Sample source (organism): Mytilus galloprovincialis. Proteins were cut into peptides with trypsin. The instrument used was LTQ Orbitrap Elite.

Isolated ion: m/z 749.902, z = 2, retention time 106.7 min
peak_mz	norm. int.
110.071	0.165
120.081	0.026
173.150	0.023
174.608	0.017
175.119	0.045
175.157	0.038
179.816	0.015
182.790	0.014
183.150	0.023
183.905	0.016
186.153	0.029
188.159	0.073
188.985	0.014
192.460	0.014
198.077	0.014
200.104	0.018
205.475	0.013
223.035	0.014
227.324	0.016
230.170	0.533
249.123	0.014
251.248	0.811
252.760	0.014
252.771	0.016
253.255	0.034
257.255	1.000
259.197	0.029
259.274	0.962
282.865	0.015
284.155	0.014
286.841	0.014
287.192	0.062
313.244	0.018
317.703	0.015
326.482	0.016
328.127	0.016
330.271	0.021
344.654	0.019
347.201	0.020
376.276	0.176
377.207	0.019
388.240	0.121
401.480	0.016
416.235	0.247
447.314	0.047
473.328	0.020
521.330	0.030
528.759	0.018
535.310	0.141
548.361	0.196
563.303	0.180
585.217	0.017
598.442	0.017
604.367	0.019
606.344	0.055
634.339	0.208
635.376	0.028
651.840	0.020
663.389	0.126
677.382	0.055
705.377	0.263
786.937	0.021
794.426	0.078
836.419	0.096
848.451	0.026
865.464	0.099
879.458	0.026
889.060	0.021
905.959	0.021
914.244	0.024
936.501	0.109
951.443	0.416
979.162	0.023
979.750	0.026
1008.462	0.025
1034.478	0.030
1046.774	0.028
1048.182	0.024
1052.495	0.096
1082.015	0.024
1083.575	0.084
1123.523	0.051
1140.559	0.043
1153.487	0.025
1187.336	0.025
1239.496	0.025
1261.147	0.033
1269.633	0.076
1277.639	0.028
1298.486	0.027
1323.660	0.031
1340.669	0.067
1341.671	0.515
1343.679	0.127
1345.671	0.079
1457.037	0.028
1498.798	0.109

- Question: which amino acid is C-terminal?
  Lysine, written K.

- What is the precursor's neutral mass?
  1497.789 Da; that is (m/z − 1.00728) times 2.

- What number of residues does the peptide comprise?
  The peptide is 10 residues long.

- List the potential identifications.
  (tmt)-GEFAAMDTAK(tmt) [99%]

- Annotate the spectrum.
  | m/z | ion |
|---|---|
| 230.17 | whole tag |
| 951.44 | b7 |
| 705.38 | b5 |
| 416.24 | b2 |
| 634.34 | b4 |
| 548.36 | y3 |
| 563.30 | b3 |
| 376.28 | y1 |
| 535.31 | a3 |
| 663.39 | y4 |
| 388.24 | a2 |
| 1498.80 | prec |
| 936.50 | y7 |
| 865.46 | y6 |
| 1052.50 | b8 |
| 836.42 | b6 |
| 1083.58 | y8 |
| 794.43 | y5 |
| 287.19 | b1 |
| 606.34 | a4 |
| 677.38 | a5 |
| 1123.52 | b9 |
| 447.31 | y2 |
| 1034.48 | b8-H2O |
| 259.20 | a1 |
| 120.08 | imm F |

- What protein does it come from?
  Calmodulin (MGAL_10B047774, A0A8B6HRY0), residues 24 to 33.

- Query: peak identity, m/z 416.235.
  The ion b2 accounts for m/z 416.235: the first 2 residues (GE), charge 1+.

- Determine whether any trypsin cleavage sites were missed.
  It has none.